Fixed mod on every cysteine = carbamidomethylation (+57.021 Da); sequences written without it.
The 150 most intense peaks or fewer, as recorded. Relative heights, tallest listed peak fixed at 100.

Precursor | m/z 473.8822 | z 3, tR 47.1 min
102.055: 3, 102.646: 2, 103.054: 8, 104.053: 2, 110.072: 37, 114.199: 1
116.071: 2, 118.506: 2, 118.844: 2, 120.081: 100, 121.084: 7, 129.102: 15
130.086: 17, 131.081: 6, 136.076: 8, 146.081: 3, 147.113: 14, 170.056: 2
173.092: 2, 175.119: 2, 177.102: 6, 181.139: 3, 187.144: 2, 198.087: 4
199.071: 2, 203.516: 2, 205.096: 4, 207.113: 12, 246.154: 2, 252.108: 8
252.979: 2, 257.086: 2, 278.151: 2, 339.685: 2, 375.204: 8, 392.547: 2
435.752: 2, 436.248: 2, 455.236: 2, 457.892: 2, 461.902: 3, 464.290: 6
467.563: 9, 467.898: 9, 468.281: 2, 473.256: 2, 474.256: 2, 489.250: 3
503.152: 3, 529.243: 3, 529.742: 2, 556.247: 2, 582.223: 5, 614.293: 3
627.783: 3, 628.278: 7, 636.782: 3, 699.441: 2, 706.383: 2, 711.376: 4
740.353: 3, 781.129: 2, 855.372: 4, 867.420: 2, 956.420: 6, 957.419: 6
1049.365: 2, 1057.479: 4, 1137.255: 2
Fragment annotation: 147.113 is y1 | 278.151 is y2 | 375.204 is y3 | 489.250 is y4 | 740.353 is y6 | 855.372 is y7 | 956.420 is y8 | 1057.479 is y9 | 529.243 is y9(2+) | 636.782 is y12(2+) | 205.096 is b2 | 129.102 is y1-H2O | 130.086 is y1-NH3 | 556.247 is y10-NH3(2+) | 627.783 is y12-H2O(2+) | 628.278 is y12-NH3(2+) | 177.102 is a2 | 173.092 is AT internal | 252.108 is NH internal | 104.053 is Imm-M | 110.072 is Imm-H | 120.081 is Imm-F | 121.084 is Imm-F iso1 | 529.742 is y9(2+) iso1 | 957.419 is y8 iso1
Top hit: FGSATTDNHNPMK (prob. 0.99)
PTMs: none
Theoretical neutral mass: 1418.6249 Da
Error: -0.1 ppm
Share of listed intensity explained: 65%
Species: Homo sapiens
Order not fixed by the main ion series: S3-A4, N8-H9

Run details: The sample comes from Homo sapiens. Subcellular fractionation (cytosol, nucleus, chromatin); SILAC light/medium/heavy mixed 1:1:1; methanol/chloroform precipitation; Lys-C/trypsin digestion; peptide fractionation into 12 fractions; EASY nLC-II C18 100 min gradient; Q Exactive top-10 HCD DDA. Sample details: material: cultured cells; method: SILAC triplex (light, medium, heavy), Q Exactive HCD DDA; mixed cell types: embryonic stem cells, embryonic stem cell-derived MSC, bone marrow-derived MSC; extract: chromatin-bound protein fraction; fraction: 8. Method used for fragmentation: HCD.